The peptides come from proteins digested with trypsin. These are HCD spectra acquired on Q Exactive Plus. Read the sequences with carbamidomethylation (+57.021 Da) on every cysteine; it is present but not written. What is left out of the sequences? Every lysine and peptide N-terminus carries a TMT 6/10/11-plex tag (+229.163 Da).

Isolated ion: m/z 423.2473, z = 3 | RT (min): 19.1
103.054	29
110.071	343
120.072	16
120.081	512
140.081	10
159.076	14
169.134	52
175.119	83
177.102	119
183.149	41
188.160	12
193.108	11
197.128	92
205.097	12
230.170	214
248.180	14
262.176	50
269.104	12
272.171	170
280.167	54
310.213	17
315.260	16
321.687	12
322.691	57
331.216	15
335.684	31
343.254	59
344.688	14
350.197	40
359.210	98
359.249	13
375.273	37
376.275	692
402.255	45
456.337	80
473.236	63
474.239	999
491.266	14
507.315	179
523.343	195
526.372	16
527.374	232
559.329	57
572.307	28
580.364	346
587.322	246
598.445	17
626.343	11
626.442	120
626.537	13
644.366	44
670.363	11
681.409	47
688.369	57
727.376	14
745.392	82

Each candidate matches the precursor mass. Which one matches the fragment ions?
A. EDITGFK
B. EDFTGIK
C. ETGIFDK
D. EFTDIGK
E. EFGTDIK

Option A.

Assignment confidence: confident, 99%
Fragment assignments:
- y(1), 376.275
- y(2), 523.343
- y(2)++, 262.176
- y(3), 580.364
- y(4), 681.409
- b(1), 359.210
- b(2), 474.239
- b(3), 587.322
- b(4), 688.369
- b(5), 745.392
- y(1)-NH3, 359.249
- b(4)-H2O, 670.363
- b(5)-H2O, 727.376
- a(1), 331.216
- a(3), 559.329
- int TG, 159.076
- int GF-CO, 177.102
- int GF, 205.097
- imm F, 120.081
- tag ion, 230.170